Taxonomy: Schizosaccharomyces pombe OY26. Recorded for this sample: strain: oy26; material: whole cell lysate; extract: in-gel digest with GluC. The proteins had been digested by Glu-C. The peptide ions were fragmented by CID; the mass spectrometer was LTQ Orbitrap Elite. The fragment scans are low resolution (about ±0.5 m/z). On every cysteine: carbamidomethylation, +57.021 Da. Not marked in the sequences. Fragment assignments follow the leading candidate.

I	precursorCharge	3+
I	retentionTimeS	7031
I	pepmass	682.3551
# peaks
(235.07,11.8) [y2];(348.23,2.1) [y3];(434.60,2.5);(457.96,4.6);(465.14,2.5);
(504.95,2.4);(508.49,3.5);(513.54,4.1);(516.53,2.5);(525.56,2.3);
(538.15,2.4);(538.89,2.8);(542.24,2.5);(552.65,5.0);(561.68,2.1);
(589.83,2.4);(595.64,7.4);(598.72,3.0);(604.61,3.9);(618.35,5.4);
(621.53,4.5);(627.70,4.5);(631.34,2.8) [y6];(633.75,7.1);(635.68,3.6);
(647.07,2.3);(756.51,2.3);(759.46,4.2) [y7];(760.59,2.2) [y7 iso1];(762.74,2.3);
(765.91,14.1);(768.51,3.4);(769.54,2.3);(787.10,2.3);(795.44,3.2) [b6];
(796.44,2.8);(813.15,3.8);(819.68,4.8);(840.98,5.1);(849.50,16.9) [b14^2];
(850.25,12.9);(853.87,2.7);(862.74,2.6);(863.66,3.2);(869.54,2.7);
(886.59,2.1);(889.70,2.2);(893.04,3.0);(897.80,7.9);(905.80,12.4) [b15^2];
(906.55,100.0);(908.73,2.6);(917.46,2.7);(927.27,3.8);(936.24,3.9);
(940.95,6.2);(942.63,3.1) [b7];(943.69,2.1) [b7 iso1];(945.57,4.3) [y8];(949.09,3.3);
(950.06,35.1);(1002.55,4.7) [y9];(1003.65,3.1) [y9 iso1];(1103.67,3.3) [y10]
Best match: (+26)-WNKLNLFTGWKDPALSE - 0.75
Neutral mass: 2044.043 Da